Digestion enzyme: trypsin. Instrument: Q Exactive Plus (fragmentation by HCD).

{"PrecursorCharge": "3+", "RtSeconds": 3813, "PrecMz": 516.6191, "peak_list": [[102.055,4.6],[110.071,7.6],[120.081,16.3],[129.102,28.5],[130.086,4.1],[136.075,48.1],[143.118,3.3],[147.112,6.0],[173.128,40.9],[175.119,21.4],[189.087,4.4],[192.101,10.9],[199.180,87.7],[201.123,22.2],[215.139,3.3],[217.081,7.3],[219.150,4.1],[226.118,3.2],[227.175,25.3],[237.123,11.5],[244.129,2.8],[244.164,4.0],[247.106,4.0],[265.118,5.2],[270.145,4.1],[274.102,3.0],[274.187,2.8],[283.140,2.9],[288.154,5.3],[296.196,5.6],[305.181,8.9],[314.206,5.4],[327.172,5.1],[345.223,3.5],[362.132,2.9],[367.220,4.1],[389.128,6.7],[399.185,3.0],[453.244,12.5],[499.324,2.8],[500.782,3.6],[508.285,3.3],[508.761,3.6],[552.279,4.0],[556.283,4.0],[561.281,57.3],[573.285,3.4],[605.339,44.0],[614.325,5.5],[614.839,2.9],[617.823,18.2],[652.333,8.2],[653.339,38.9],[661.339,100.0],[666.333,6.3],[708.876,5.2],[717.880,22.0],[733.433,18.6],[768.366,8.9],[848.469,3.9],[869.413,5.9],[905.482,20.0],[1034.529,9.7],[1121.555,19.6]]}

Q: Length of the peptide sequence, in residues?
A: 14 residues.

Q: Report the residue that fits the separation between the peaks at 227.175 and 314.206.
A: Observed difference: 87.031. Matching residue: serine (S). Residue mass: 87.032.

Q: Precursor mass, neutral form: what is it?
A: By the relation M = (m/z − 1.00728) × 3, M is 1546.835 Da.

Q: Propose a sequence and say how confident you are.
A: LLSLSEGDKPYAVR (confidence 0.99)

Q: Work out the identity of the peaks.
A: {"102.06": "imm(E)", "136.08": "imm(Y)", "173.13": "internal-LS-CO", "175.12": "y1", "189.09": "internal-SE-CO", "199.18": "a2", "201.12": "internal-LS", "217.08": "internal-SE", "227.18": "b2", "244.13": "internal-DK", "270.15": "internal-SLS-H2O", "274.10": "internal-SEG", "274.19": "y2", "288.15": "internal-SLS", "296.20": "b3-H2O", "314.21": "b3", "345.22": "y3", "367.22": "y6^2", "389.13": "internal-SEGD", "453.24": "y8^2", "508.29": "y4", "508.76": "y9-H2O^2", "552.28": "y10-H2O^2", "561.28": "y10^2", "605.34": "y5", "617.82": "y11^2", "652.33": "y12-H2O^2", "661.34": "y12^2", "708.88": "y13-H2O^2", "717.88": "y13^2", "733.43": "y6", "905.48": "y8", "1034.53": "y9", "1121.56": "y10"}

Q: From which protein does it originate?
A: carotenoid 9,10-dioxygenase (AXG93_4875s1080, A0A176WMU8), residues 265 to 278; it is shared, with other genes numbering 1.

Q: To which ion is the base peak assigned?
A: The annotation at m/z 661.339 is y12^2, which stands for the last 12 residues (SLSEGDKPYAVR), charge 2+.